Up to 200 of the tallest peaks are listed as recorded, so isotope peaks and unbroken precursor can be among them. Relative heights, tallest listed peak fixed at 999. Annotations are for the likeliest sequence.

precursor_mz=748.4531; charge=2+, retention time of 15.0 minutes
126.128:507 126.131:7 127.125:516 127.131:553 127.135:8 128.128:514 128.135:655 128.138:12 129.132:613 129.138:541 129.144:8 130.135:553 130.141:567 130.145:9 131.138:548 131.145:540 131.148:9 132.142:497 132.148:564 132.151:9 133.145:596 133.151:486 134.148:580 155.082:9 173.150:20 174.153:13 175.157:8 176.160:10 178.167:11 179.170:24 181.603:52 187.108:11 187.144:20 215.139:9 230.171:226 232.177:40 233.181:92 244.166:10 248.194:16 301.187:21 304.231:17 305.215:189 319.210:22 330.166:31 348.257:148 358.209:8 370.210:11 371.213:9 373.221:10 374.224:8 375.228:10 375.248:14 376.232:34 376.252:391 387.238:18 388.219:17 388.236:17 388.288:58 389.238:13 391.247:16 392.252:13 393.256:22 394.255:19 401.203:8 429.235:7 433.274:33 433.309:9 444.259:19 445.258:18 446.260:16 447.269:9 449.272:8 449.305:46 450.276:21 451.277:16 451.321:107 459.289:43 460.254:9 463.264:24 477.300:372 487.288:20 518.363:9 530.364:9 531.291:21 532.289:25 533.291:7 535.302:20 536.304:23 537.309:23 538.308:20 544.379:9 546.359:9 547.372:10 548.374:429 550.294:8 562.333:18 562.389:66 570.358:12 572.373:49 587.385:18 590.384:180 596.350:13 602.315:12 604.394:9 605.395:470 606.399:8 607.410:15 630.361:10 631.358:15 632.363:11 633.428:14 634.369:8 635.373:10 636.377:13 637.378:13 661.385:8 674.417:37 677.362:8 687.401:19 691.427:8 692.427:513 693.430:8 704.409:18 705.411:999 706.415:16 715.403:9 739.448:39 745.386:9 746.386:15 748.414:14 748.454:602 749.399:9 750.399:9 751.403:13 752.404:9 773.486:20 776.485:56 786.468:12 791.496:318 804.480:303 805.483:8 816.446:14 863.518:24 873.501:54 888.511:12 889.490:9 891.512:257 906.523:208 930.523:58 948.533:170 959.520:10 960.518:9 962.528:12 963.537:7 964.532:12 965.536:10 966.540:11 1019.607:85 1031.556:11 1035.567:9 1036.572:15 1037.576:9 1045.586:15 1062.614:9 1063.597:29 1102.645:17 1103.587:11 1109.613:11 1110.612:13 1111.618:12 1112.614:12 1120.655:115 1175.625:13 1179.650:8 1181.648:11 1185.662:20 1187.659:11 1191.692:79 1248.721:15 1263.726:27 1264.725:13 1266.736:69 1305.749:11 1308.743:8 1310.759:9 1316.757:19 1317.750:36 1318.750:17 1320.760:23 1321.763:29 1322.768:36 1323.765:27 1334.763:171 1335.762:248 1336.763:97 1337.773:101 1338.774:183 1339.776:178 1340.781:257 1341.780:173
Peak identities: 451.321 y1 +K(+304.21) | 548.374 y2 +P | 605.395 y3 +G | 692.427 y4 +S | 791.496 y5 +V | 906.523 y6 +D | 1019.607 y7 +I | 1120.655 y8 +T | 376.252 b1 +(+304.21)-A | 477.300 b2 +T | 590.384 b3 +I | 705.411 b4 +D | 804.480 b5 +V | 891.512 b6 +S | 948.533 b7 +G | 1045.586 b8 +P | 433.309 y1-H2O | 530.364 y2-H2O | 587.385 y3-H2O | 674.417 y4-H2O | 773.486 y5-H2O | 888.511 y6-H2O | 889.490 y6-NH3 | 1102.645 y8-H2O | 459.289 b2-H2O | 572.373 b3-H2O | 687.401 b4-H2O | 786.468 b5-H2O | 873.501 b6-H2O | 930.523 b7-H2O | 348.257 a1 | 449.305 a2 | 562.389 a3 | 776.485 a5 | 863.518 a6 | 739.448 precursor-H2O²⁺ | 748.454 precursor²⁺ | 155.082 internal GP | 187.108 internal VS | 187.144 internal TI-CO | 215.139 internal TI | 330.166 internal TID | 429.235 internal TIDV | 305.215 cleaved tag | 126.128 reporter | 126.131 reporter | 127.125 reporter | 127.131 reporter | 127.135 reporter | 128.128 reporter | 128.135 reporter | 128.138 reporter | 129.132 reporter | 129.138 reporter | 129.144 reporter | 130.135 reporter | 130.141 reporter | 130.145 reporter | 131.138 reporter | 131.145 reporter | 131.148 reporter | 132.142 reporter | 132.148 reporter | 132.151 reporter | 133.145 reporter | 133.151 reporter | 134.148 reporter | 606.399 y3 M+1 | 693.430 y4 M+1 | 706.415 b4 M+1 | 805.483 b5 M+1
Match: (+304.21)-ATIDVSGPK(+304.21)
Est. probability: 0.99
PTMs: a TMTpro tag on the N-terminus and a TMTpro tag on K9 | Elemental formula: C54[13C]14H116N12[15N]4O20 | Monoisotopic mass: 1494.8903 Da | Precursor error: +0.9 ppm | Matched intensity: 81% | Cleavages seen: 8 of 8 | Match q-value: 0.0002

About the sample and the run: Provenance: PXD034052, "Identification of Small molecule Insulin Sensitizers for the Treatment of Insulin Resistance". The biological source of the sample is Mus musculus. Conditions of this sample: multiplex: pooled TMTpro-16plex channels of mixed experimental conditions. Proteolytic enzyme: trypsin. The instrument was Orbitrap Eclipse, and the fragmentation method was HCD.